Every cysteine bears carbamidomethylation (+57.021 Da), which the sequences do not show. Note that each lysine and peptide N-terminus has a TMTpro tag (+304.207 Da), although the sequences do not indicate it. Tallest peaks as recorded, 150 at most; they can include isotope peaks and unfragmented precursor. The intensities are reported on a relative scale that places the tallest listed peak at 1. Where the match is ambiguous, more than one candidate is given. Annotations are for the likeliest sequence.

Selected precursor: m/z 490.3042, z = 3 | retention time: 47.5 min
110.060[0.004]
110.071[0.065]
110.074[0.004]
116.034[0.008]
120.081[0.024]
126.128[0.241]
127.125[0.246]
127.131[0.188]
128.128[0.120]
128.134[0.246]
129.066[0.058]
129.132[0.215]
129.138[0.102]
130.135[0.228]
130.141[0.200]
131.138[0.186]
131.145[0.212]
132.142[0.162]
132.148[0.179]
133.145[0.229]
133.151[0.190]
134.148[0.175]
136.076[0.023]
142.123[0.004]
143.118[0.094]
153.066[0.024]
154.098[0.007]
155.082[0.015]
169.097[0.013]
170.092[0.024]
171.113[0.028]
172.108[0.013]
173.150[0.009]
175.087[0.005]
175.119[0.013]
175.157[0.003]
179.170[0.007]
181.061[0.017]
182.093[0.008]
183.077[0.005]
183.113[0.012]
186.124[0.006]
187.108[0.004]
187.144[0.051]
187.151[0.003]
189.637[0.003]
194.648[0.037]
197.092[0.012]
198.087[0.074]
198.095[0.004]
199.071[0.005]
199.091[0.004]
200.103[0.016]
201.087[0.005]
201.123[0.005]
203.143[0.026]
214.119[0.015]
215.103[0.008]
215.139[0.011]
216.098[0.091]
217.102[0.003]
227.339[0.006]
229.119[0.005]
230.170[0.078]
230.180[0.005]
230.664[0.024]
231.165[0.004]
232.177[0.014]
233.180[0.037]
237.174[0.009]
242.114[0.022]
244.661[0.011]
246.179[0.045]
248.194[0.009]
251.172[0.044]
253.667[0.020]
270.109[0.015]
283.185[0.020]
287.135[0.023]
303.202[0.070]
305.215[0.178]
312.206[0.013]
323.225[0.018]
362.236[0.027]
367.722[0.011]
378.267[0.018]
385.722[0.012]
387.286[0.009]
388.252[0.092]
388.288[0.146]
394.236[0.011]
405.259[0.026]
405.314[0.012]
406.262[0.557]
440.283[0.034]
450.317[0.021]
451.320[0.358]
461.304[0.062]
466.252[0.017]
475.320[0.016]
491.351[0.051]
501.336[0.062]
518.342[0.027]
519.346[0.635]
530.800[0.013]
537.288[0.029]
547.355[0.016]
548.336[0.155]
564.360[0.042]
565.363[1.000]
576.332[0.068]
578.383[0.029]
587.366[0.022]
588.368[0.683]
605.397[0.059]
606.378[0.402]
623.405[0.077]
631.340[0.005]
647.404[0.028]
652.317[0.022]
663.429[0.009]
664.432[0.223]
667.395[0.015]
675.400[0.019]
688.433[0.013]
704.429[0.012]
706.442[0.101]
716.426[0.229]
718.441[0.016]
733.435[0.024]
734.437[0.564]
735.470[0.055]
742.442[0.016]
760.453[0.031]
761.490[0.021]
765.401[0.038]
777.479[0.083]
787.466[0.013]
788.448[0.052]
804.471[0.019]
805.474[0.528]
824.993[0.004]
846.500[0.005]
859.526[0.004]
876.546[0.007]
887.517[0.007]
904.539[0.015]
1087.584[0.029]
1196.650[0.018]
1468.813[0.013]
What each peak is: y1 +K at 451.320; y2 +N at 565.363; y2^2+ at 283.185; y3 +V at 664.432; y4 +A at 735.470; b1 +T at 406.262; b2 +I at 519.346; b3 +S at 606.378; b4 +Q at 734.437; b5 +A at 805.474; b6 +V at 904.539; y2-H2O at 547.355; y2-NH3 at 548.336; y3-NH3 at 647.404; y4-NH3 at 718.441; y5-NH3 at 846.500; b2-H2O at 501.336; b3-H2O at 588.368; b4-H2O at 716.426; b5-H2O at 787.466; b5-NH3 at 788.448; b6-NH3 at 887.517; a1 at 378.267; a3 at 578.383; a4 at 706.442; a5 at 777.479; a6 at 876.546; int AV-CO at 143.118; int AV at 171.113; int QA-CO at 172.108; int IS-H2O at 183.113; int VN-CO at 186.124; int SQ-H2O at 198.087; int QA at 200.103; int IS at 201.123; int VN at 214.119; int SQ at 216.098; int SQA at 287.135; whole tag at 305.215; reporter at 126.128; reporter at 127.125; reporter at 127.131; reporter at 128.128; reporter at 128.134; reporter at 129.132; reporter at 129.138; reporter at 130.135; reporter at 130.141; reporter at 131.138; reporter at 131.145; reporter at 132.142; reporter at 132.148; reporter at 133.145; reporter at 133.151; reporter at 134.148; int SQ-H2O 13C at 199.091; int SQ 13C at 217.102
Rank 1: TISQAVNK 99%
Mods: only the fixed ones; Formula: C52[13C]14H115N13[15N]4O19; Calculated mass: 1467.8906 Da; Mass error: +0.1 ppm; Matched intensity: 82%; Bond coverage: 7 of 7; From protein: Nck-associated protein 1 (Nckap1, P55161); Location: 636-643; Measured neutral mass: 1467.891 Da

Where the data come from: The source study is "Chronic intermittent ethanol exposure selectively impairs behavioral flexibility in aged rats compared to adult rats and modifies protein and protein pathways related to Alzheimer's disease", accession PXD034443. Source organism: Rattus norvegicus. Sample details: material: hippocampus; time: young adult (8 weeks old at start); tmt mix: ethanol gavage and water gavage rats; fraction: 10. The digestion used trypsin. Spectrometer: Q Exactive HF.